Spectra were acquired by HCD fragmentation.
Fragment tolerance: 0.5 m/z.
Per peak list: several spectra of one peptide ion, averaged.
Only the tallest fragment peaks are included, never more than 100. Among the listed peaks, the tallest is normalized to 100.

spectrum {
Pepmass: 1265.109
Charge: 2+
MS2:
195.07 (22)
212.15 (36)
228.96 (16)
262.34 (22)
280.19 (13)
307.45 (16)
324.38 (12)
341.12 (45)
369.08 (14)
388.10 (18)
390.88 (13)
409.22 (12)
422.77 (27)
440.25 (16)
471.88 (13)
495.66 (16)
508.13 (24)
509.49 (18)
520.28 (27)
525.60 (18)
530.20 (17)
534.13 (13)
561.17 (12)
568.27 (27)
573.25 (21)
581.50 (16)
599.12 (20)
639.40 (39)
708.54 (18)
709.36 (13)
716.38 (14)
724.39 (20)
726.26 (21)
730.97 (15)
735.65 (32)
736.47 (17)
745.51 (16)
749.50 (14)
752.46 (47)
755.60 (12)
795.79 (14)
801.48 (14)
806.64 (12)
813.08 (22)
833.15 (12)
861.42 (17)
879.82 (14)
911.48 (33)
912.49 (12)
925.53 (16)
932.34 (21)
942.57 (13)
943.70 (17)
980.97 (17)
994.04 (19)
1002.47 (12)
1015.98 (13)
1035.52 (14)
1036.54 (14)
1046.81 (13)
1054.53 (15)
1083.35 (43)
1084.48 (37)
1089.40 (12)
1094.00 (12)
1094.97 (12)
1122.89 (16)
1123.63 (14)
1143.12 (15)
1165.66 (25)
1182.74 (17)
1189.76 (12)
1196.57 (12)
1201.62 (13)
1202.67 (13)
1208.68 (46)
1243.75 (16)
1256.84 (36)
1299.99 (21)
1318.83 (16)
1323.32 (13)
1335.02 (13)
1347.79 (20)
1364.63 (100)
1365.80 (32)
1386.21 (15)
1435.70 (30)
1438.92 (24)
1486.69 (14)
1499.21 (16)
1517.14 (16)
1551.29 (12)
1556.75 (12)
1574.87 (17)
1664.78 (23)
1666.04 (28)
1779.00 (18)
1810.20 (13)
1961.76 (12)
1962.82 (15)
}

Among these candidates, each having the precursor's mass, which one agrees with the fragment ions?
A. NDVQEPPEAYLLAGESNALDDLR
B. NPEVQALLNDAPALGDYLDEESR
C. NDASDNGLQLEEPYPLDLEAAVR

Final answer: B, NPEVQALLNDAPALGDYLDEESR. The b and y ion matches total 4 for A, 19 for B and 2 for C.

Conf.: 0.99
Peak annotations:
b2-17: 195.07
b2: 212.15
y2: 262.34
b3: 341.12
b4: 440.25
y4: 520.28
b5: 568.27
b6: 639.40
a7: 724.39
b7: 752.46
y15^2: 833.15
y7: 911.48
y7 isotope: 912.49
y9: 1083.35
y9 isotope: 1084.48
b11: 1165.66
y10: 1196.57
y12: 1364.63
y12 isotope: 1365.80
y13: 1435.70
y15: 1664.78